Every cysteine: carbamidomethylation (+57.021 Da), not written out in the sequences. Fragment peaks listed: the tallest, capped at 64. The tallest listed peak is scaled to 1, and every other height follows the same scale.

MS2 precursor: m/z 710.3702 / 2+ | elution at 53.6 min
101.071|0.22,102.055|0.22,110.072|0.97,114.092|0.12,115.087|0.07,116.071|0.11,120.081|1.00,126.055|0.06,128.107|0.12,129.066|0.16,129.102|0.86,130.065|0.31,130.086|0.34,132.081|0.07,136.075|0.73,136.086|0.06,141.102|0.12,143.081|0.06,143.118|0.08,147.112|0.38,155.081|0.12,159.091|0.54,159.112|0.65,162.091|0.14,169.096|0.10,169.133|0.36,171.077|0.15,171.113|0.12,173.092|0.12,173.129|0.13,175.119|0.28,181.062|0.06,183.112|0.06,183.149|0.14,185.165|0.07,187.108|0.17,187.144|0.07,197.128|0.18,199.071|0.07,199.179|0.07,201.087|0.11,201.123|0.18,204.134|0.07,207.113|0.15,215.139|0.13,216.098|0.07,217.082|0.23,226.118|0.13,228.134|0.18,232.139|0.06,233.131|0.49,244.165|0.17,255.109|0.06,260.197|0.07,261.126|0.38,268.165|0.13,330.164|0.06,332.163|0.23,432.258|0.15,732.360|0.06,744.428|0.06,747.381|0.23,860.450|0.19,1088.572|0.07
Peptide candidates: {"M(ox)LAEVLGGINCVK": "probable, 90%"}
Chemical formula: C60H106N16O19S2
Theoretical neutral mass: 1418.7262 Da
Error: -0.2 ppm
Intensity explained: 26%
Bond coverage: 4 of 12
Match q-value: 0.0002
Protein: FAST kinase domain-containing protein 1, mitochondrial (FASTKD1, Q53R41)
Location: 706-718
Organism: Homo sapiens
Observed mass: 1418.726 Da
Fragment matches: 102.055 -> immonium E | 129.102 -> y(1)-H2O | 130.086 -> y(1)-NH3 | 147.112 -> y(1) | 197.128 -> b(2)-CH4SO | 233.131 -> a(2) | 261.126 -> b(2) | 268.165 -> b(3)-CH4SO | 332.163 -> b(3) | 747.381 -> y(7) | 1088.572 -> y(10)

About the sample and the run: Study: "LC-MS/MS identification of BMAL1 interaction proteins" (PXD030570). Sample source (organism): Homo sapiens. The study examines how the circadian clock protein BMAL1 protects primate mesenchymal progenitor cells from aging by stabilizing heterochromatin and silencing LINE1. This dataset identifies BMAL1-interacting proteins by pull-down with BMAL1 as bait compared with a luciferase (Luc) control, followed by LC-MS/MS. The digest was prepared with trypsin. MS instrument: Q Exactive | fragmentation: HCD.